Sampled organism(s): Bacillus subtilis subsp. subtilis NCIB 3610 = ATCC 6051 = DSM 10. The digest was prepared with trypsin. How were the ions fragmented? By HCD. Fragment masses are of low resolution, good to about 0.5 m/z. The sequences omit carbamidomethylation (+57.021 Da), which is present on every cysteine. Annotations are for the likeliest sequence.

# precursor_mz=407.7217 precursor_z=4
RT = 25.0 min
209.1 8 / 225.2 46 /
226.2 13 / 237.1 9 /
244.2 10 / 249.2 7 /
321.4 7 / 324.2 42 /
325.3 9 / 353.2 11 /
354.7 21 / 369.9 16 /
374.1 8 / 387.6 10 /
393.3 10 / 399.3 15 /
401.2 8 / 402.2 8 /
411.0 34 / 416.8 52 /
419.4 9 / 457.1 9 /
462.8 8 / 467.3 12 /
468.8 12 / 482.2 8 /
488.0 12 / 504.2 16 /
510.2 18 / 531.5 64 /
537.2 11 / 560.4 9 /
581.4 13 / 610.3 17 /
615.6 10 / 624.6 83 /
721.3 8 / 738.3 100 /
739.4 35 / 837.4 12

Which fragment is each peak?
209.1: y3^2 +NRK
504.2: y4 +S
321.4: y5^2 +H
738.3: y6 +P
837.4: y7 +V
419.4: y7^2
488.0: y8^2 +H
531.5: y9^2 +S
354.7: y9^3
624.6: y11^2 +SV
416.8: y11^3
468.8: y13^3 +GV
721.3: y6-17
353.2: a4
739.4: y6 iso1

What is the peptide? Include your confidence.
(pyro)-QIGVSVSHVPHSNRK
Reliability: high

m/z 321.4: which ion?
For m/z 321.4, the assignment is y5^2: the last 5 residues (HSNRK), charge 2+.

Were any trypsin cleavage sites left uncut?
1 left uncut: after R14.

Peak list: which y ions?
y3, y4, y5, y6, y7, y8, y9, y11 and y13.

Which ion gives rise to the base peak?
Peak at m/z 738.3, assigned y6: the last 6 residues (PHSNRK), charge 1+.